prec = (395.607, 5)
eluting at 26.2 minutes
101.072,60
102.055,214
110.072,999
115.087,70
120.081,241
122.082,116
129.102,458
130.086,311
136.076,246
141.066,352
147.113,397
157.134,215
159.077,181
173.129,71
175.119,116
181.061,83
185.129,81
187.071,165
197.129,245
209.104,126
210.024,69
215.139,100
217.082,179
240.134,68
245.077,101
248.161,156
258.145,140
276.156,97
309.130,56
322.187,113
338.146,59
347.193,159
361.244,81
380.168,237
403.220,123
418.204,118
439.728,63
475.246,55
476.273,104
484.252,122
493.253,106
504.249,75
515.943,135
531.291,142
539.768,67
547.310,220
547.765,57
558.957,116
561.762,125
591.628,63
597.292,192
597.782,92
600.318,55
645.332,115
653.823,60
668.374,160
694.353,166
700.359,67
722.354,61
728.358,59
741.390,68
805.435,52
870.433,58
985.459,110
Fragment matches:
m/z 147.113: y1
m/z 276.156: y2
m/z 347.193: y3
m/z 484.252: y4
m/z 668.374: y6
m/z 805.435: y7
m/z 403.220: y7++
m/z 515.943: y13+++
m/z 558.957: y14+++
m/z 185.129: b2
m/z 653.823: b11++
m/z 129.102: y1-H2O
m/z 130.086: y1-NH3
m/z 258.145: y2-H2O
m/z 157.134: a2
m/z 322.187: HAL internal
m/z 338.146: EHA internal
m/z 101.072: imm(Q)
m/z 102.055: imm(E)
m/z 110.072: imm(H)
Best match: LADEVRVEQEHALHAEK
Reliability: 99%
Modified residues: none | Bond coverage: 9 of 16 | Measured neutral mass: 1972.999 Da | Order not shown by the fragments: L1-A2, V5-E10, A12-L13

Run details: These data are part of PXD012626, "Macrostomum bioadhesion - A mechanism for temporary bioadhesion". The specimen is from Macrostomum lignano. Peptides were produced with trypsin as the protease. Note that the data were acquired on Q Exactive with HCD fragmentation.